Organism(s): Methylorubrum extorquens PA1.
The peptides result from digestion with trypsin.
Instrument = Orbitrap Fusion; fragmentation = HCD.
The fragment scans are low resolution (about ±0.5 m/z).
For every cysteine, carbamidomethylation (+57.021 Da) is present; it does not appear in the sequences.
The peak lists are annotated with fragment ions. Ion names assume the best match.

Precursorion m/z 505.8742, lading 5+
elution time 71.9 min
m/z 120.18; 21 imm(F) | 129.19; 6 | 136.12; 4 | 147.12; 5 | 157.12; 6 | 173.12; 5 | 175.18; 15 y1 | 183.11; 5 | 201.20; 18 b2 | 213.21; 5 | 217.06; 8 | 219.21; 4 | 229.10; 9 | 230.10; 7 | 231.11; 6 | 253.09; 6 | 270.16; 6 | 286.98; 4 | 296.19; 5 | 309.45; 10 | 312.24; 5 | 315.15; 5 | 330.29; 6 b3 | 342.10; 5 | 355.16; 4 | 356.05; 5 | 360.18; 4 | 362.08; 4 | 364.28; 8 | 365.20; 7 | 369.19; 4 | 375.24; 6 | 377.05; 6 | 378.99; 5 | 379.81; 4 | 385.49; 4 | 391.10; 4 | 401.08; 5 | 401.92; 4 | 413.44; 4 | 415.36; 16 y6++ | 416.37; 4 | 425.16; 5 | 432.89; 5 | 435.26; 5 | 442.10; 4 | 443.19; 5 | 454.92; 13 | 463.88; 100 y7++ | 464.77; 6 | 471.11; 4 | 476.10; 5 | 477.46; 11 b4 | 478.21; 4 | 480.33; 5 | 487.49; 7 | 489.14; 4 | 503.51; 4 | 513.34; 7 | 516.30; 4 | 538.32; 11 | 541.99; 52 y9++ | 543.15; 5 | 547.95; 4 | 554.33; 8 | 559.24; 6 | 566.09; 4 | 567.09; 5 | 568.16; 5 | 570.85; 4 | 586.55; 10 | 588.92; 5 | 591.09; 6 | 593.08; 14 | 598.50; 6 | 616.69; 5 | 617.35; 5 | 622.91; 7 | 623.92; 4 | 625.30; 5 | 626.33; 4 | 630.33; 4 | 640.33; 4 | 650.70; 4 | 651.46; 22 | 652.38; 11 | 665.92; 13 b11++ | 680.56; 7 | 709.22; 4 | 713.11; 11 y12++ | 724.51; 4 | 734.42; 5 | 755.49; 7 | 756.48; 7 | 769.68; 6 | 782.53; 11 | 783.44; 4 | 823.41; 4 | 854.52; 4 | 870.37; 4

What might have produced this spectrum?
ISEFVFQHLNDIGVPTHFIRR [0.99]

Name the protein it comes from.
Phosphoribosylaminoimidazole-succinocarboxamide synthase (purC, B7L1X6), residues 63 to 83.

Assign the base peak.
The peak at m/z 463.88 belongs to y7++, i.e. the last 7 residues (PTHFIRR), charge 2+.

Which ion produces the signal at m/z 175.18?
mz=175.18; ion=y1; description=the last residue (R), charge 1+

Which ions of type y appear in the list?
y1, y6, y7, y9 and y12.